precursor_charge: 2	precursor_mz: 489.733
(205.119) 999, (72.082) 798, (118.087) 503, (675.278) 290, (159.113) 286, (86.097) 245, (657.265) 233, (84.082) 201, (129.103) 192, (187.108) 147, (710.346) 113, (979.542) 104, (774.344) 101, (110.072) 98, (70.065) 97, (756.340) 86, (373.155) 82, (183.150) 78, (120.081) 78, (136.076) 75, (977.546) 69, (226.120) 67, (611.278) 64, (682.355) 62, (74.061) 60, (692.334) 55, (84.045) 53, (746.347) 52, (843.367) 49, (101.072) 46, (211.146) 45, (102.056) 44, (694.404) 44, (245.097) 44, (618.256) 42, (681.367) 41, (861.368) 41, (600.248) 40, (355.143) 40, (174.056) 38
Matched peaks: 118.087 [y1 +V], 205.119 [y2 +S], 245.097 [b2 +M[Oxidation]P], 373.155 [b3 +Q], 618.256 [b6 +SGT], 675.278 [b7 +G], 774.344 [b8 +V], 861.368 [b9 +S], 187.108 [y2-H2O], 355.143 [b3-H2O], 600.248 [b6-H2O], 611.278 [b7-CH4SO], 657.265 [b7-H2O], 710.346 [b8-CH4SO], 756.340 [b8-H2O], 843.367 [b9-H2O], 746.347 [a8], 226.120 [PQ internal], 70.065 [immonium P], 72.082 [immonium V], 74.061 [immonium T], 84.045 [immonium Q-NH3], 101.072 [immonium Q]
Peptide matches:
* M[Oxidation]PQSGTGVSV [0.99]
Mods: oxidation on M1; Intensity explained: 70%; Taxon: Homo sapiens; Stretches of unproven order: M1-P2, S4-T6

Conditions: This sample is of Homo sapiens origin. Recorded for this sample: extract: MHC class I immunoprecipitated peptides. The samples were not digested with a protease. The data come from orbitrap.